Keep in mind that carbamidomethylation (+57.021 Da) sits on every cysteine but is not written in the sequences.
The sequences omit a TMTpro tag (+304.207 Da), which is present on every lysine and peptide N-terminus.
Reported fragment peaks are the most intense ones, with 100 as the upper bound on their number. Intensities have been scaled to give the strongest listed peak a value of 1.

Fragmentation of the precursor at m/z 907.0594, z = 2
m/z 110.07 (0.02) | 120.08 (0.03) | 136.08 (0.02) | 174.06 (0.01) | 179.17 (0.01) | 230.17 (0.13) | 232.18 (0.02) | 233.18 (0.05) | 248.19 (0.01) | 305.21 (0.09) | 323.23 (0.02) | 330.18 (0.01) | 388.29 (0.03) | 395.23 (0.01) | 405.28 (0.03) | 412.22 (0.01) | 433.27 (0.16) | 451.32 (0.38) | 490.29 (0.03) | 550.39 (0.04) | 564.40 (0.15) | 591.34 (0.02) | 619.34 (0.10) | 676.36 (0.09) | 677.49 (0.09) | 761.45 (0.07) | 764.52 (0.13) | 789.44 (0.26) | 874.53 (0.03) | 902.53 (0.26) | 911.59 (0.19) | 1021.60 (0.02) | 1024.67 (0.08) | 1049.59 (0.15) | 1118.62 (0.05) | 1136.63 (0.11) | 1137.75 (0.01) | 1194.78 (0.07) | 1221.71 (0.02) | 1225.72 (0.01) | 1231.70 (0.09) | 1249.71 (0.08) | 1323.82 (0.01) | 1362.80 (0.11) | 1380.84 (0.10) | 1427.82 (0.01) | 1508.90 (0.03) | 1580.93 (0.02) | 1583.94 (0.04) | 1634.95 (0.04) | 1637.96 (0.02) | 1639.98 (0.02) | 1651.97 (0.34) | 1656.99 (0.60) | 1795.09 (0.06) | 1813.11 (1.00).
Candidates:
1. QGEGLIFSLLK [high]
Modifications: only the fixed ones; Calculated mass: 1812.1006 Da; Precursor error: +2.0 ppm; Bonds covered: 10 of 10; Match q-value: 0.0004; Protein: LIM and calponin homology domains-containing protein 1 (LOC103057154, A0A9F5J1J5); Species: Python bivittatus; Neutral mass: 1812.104 Da; Order not fixed by the main ion series: none
Annotation: 1813.11 precursor | 451.32 y1 | 902.53 b6 | 789.44 b5 | 911.59 y5 | 433.27 b1 | 564.40 y2 | 1049.59 b7 | 764.52 y4 | 1136.63 b8 | 1362.80 b10 | 619.34 b3 | 1380.84 y10 | 677.49 y3 | 676.36 b4 | 1231.70 b9-H2O | 305.21 intact tag | 1024.67 y6 | 1249.71 b9 | 1194.78 y8 | 761.45 a5 | 1118.62 b8-H2O | 490.29 b2 | 405.28 a1 | 120.08 immonium F | 874.53 a6 | 591.34 a3 | 1021.60 a7 | 1221.71 a9 | 1137.75 y7 | 1323.82 y9

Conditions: Organism of origin: Python bivittatus. Experimental condition: material: heart ventricle tissue; mixed: pooled feeding timepoints (TMT multiplex). Enzyme used for proteolysis: trypsin. The spectra were recorded on Q Exactive HF-X. Charge deconvolution was applied to those fragments whose charge was readable.